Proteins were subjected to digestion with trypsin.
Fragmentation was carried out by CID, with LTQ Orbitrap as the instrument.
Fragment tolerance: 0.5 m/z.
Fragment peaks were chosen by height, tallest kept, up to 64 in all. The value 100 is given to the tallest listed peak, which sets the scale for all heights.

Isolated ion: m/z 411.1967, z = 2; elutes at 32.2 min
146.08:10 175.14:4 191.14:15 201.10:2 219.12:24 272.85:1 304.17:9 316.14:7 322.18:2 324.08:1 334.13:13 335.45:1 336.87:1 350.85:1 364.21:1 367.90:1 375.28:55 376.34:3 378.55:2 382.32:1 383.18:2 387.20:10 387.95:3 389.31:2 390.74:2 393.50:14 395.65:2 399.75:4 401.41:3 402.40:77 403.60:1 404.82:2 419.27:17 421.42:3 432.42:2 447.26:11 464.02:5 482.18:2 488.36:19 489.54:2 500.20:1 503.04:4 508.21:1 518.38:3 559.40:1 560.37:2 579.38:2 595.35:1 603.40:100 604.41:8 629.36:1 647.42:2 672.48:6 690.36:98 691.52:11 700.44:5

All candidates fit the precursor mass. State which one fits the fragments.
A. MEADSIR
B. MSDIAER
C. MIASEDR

Best fit: B

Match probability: 99%
Interpreted peaks: {"y5": 603.40, "y6": 690.36, "parent-H2O++": 402.40, "y3": 375.28, "b2": 219.12, "y4": 488.36, "a4": 419.27, "a2": 191.14, "b3": 334.13, "b4": 447.26, "y6 M+1": 691.52, "y2": 304.17, "y5 M+1": 604.41, "b3-H2O": 316.14, "y6-H2O": 672.48, "y1": 175.14, "b5": 518.38, "y3 M+1": 376.34, "b6": 647.42, "y4 M+1": 489.54}